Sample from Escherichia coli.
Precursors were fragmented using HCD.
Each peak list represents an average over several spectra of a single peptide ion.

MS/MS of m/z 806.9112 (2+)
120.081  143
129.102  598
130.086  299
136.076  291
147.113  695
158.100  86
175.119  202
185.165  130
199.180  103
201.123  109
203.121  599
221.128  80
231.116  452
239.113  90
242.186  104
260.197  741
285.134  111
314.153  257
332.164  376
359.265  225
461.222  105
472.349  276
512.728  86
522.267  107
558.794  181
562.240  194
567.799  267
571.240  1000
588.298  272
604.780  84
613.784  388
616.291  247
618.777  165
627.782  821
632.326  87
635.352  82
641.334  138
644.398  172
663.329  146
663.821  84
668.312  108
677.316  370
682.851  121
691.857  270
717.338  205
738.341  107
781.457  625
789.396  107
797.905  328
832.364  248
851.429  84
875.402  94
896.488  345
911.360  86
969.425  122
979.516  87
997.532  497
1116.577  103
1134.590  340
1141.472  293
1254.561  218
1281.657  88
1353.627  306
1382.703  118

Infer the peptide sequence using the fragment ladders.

Precursor at m/z 806.9112 and 2+, hence neutral mass 1611.808 Da.

Here is the y series, read from the C-terminus and starting from water plus a proton (19.018):
y1 147.113: +128.095 = K
y2 260.197: +113.084 = L/I
y3 359.265: +99.068 = V
y4 472.349: +113.084 = L/I
y6 644.398: +172.049 = tentatively D + G, order unknown
y7 781.457: +137.059 = H
y8 896.488: +115.031 = possibly D
y9 997.532: +101.044 = T
y10 1134.590: +137.058 = H
y11 1281.657: +147.067 = F
y12 1382.703: +101.046 = T
Intact peptide (MH+) less the final y ion: 230.11 = tentatively M + V, order unknown

Here is the b series, read from the N-terminus and starting from a proton (1.007):
b2 231.116: +230.109 = tentatively E + T, or M + V, order unknown
b3 332.164: +101.048 = T
b5 616.291: +284.127 = tentatively F + H, order unknown
b6 717.338: +101.047 = T
b7 832.364: +115.026 = possibly D
b8 969.425: +137.061 = H
b10 1141.472: +172.047 = tentatively D + G, order unknown
b11 1254.561: +113.089 = L/I
b12 1353.627: +99.066 = V
Last b ion to whole peptide (MH+, less water): 241.18 = tentatively K + L/I, order unknown

Partial sequence: {230.109}TFHT{115.026}H{172.047}LVLK. L is written for L/I.

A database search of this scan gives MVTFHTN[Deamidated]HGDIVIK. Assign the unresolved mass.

MV accounts for the 230.109 gap (calc. 230.109).
N[Deamidated] accounts for the 115.026 gap (calc. 115.027).
GD accounts for the 172.047 gap (calc. 172.048).
Its calculated mass is 1611.808 Da, and the precursor gives 1611.808.

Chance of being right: 99%
Peak assignments:
- Imm-F, 120.081
- y1-H2O, 129.102
- y1-NH3, 130.086
- y1, 147.113
- int(VT), 201.123
- a2, 203.121
- b2, 231.116
- int(HT), 239.113
- y2-H2O, 242.186
- y2, 260.197
- int(FH), 285.134
- b3-H2O, 314.153
- b3, 332.164
- y3, 359.265
- b4-H2O, 461.222
- y4, 472.349
- y10-H2O++, 558.794
- b10-H2O++, 562.240
- y10++, 567.799
- b10++, 571.240
- a5, 588.298
- b5, 616.291
- b11-H2O++, 618.777
- b11++, 627.782
- y11-H2O++, 632.326
- y11++, 641.334
- y6, 644.398
- b12-H2O++, 668.312
- b12++, 677.316
- y12-H2O++, 682.851
- y12++, 691.857
- b6, 717.338
- y7, 781.457
- precursor-H2O++, 797.905
- b7, 832.364
- y8, 896.488
- b8, 969.425
- y9-H2O, 979.516
- y9, 997.532
- y10-H2O, 1116.577
- y10, 1134.590
- b10, 1141.472
- b11, 1254.561
- y11, 1281.657
- b12, 1353.627
- y12, 1382.703